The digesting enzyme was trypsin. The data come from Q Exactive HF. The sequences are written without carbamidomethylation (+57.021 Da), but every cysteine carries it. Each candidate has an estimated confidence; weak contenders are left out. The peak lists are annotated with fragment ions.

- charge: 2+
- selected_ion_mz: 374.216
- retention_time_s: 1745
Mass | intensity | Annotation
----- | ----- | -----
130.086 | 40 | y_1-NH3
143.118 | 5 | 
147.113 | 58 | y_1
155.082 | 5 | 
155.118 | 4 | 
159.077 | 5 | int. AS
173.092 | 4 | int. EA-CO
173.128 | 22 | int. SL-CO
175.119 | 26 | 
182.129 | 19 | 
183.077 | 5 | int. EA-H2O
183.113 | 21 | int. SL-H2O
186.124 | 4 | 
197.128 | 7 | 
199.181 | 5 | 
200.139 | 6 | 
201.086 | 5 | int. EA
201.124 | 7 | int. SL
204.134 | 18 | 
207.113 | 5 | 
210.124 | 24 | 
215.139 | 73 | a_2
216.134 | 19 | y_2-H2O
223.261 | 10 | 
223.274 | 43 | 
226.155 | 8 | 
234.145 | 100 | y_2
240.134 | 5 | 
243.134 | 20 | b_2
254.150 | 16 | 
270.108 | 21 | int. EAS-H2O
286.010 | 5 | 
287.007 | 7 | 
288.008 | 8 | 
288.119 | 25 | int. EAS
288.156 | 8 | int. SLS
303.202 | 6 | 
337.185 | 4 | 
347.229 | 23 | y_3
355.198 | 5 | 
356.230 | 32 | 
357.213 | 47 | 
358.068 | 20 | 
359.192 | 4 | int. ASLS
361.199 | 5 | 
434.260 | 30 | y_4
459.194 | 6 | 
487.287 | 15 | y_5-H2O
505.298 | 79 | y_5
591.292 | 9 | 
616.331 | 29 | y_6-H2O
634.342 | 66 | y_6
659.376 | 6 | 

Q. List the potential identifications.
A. IEASLSK - 0.99

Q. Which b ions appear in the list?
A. b2.